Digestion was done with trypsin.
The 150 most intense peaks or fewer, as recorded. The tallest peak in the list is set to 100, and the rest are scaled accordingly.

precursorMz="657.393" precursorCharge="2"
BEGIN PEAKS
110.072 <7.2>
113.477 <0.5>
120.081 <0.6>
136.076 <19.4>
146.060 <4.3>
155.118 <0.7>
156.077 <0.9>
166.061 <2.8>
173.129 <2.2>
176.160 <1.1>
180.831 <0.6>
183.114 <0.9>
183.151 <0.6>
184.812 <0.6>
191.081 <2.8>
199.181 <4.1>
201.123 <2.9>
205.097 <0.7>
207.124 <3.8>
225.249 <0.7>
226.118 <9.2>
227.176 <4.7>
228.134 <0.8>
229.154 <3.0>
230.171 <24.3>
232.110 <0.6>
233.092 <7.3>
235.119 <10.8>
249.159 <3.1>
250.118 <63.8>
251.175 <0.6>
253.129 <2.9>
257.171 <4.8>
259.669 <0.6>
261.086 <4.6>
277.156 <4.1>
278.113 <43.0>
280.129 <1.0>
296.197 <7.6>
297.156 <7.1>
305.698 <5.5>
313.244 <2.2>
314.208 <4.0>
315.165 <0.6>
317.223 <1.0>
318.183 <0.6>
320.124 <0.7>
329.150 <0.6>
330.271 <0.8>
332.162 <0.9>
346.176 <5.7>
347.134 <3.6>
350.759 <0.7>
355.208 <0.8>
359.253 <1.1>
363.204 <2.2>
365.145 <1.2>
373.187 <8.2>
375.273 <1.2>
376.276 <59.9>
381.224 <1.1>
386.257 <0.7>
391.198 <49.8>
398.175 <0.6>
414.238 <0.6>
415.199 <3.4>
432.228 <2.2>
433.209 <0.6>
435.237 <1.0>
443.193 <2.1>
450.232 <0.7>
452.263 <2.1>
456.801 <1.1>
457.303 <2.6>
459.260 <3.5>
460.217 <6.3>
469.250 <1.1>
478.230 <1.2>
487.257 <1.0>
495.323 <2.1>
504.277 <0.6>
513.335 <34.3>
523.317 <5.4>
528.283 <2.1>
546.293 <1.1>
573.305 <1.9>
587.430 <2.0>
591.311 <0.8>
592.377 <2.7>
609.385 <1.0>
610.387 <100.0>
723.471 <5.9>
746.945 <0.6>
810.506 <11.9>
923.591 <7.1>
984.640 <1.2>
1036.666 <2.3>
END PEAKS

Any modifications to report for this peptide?
Modified: yes (a TMT 6/10/11-plex tag on K9).

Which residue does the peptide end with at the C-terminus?
Lysine, written K.

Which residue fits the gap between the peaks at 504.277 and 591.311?
A gap of 87.034 fits serine (S), residue mass 87.032.

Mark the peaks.
y1 +K[TMT6plex] (376.276) | y2 +H (513.335) | y3 +P (610.387) | y4 +L (723.471) | y5 +S (810.506) | y6 +L (923.591) | y7 +L (1036.666) | b2 +NY (278.113) | b3 +L (391.198) | b4 +L (504.277) | b5 +S (591.311) | y1-NH3 (359.253) | y2-H2O (495.323) | y3-H2O (592.377) | b2-NH3 (261.086) | b3-H2O (373.187) | b4-NH3 (487.257) | b5-H2O (573.305) | a2 (250.118) | a3 (363.204) | internal LS-CO (173.129) | internal LS-H2O (183.114) | internal LL-CO (199.181) | internal LS (201.123) | internal PH-CO (207.124) | internal LL (227.176) | internal PH (235.119) | internal YL-CO (249.159) | internal YL (277.156) | internal LLS-H2O (296.197) | internal LLS (314.208) | internal SLPH (435.237) | H immonium (110.072) | Y immonium (136.076) | intact tag (230.171)

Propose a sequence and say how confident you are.
NYLLSLPHK[TMT6plex] (99%)

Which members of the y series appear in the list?
y1, y2, y3, y4, y5, y6 and y7.

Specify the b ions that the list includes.
b2, b3, b4 and b5.

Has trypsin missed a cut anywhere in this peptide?
The peptide contains none.

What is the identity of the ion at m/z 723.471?
The m/z 723.471 peak is y4, meaning the last 4 residues (LPHK), charge 1+.